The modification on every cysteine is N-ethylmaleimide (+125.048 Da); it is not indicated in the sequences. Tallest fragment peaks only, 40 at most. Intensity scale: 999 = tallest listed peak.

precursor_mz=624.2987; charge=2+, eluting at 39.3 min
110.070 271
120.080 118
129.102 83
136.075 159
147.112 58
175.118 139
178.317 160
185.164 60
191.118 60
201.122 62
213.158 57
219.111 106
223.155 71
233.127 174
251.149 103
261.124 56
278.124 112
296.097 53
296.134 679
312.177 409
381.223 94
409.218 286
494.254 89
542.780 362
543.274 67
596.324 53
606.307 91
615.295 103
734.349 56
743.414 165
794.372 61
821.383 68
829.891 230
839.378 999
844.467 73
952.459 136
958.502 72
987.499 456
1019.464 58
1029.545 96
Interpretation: SAHLPWEDHR
How sure: 99%
Other contenders: none
Modified residues: none; Elemental formula: C55H78N18O16; Cleavages seen: 5 of 9; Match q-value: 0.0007; Residues the ladder does not order: S1-H3, P5-E7
Matched peaks: 110.070 -> imm. H | 175.118 -> y1 | 223.155 -> internal-HL-28 | 251.149 -> internal-HL | 278.124 -> b3-18 | 296.134 -> b3 | 312.177 -> y2 | 381.223 -> a4 | 409.218 -> b4 | 615.295 -> precursor-18(2+) | 821.383 -> b7 | 839.378 -> y6 | 952.459 -> y7

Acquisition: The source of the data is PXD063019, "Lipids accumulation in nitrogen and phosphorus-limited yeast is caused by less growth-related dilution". The study covers Yarrowia lipolytica and Rhodotorula toruloides. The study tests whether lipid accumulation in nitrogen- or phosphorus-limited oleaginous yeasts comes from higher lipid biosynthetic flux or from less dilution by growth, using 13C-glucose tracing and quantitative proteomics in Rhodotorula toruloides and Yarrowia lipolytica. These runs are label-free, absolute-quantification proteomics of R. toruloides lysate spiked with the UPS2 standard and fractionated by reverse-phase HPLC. The sample: strain: IFO0880; material: cells; method: label-free data-dependent acquisition, Orbitrap Fusion Lumos. The digest was prepared with trypsin. Fragment ions were generated by HCD.